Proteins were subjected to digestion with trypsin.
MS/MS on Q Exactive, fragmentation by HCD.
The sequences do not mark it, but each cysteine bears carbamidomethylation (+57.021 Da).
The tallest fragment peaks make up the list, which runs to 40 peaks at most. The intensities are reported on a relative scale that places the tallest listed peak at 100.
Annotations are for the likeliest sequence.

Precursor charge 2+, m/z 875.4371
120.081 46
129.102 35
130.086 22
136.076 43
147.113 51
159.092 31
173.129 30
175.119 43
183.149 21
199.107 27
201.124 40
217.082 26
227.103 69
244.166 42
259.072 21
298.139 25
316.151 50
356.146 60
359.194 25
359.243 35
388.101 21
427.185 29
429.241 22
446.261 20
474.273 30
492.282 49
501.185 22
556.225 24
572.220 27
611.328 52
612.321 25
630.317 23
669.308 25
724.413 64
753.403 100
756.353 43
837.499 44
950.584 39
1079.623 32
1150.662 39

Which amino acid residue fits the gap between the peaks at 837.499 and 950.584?
The spacing of 113.085 matches leucine or isoleucine (L/I), whose residue mass is 113.084.

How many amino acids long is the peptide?
15 residues long.

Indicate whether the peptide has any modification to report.
The answer is no.

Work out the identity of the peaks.
753.40 is y13++; 724.41 is y6; 356.15 is int EPE; 611.33 is y5; 837.50 is y7; 175.12 is y1; 1150.66 is y10; 950.58 is y8; 359.24 is y3; 1079.62 is y9; 474.27 is y4; 427.19 is int PEEA; 217.08 is a2; 669.31 is int PEEAEL; 556.23 is int PEEAE

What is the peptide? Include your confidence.
DEPEEAELILHDALR (secure, 99%)

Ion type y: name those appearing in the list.
y1, y3, y4, y5, y6, y7, y8, y9, y10 and y13.

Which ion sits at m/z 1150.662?
At m/z 1150.662: y10, corresponding to the last 10 residues (AELILHDALR), charge 1+.

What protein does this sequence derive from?
Tetratricopeptide repeat protein 19, mitochondrial (TTC19, Q6DKK2, Homo sapiens), residues 110 to 124.